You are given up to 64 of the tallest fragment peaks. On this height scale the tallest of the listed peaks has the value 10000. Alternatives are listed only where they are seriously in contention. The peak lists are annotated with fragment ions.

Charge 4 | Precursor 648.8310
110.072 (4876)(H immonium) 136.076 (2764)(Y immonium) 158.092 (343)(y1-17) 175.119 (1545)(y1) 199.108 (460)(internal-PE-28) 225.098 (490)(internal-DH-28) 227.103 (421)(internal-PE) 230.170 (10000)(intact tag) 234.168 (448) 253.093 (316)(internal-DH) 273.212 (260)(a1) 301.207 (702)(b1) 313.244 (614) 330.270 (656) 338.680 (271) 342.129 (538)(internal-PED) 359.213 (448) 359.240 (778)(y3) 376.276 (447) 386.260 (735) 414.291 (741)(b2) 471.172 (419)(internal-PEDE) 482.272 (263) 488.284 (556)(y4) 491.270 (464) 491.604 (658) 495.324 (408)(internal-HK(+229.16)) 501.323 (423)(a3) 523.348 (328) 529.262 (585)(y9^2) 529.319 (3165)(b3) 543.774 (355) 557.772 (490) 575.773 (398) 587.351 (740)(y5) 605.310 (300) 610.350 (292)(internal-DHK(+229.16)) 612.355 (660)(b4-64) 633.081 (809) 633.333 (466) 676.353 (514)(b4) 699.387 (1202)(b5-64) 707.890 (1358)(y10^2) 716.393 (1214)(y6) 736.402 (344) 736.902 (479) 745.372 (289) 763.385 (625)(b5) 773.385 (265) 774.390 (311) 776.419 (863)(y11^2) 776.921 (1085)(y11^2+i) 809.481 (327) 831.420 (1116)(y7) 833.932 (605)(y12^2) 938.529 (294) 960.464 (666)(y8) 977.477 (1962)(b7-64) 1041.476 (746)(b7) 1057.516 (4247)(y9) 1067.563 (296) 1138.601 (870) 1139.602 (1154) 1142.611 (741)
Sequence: (+229.16)-ALDM(+15.99)SYDHK(+229.16)PEDEVELAR
Chance of being right: 99%
Elemental formula: C106[13C]8H180N26[15N]2O38S
Precursor error: +0.2 ppm
Explained intensity: 78%

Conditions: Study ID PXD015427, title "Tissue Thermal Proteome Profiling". This sample is of Rattus norvegicus origin. The protease used was trypsin. Fragmentation: HCD; instrument: Q Exactive.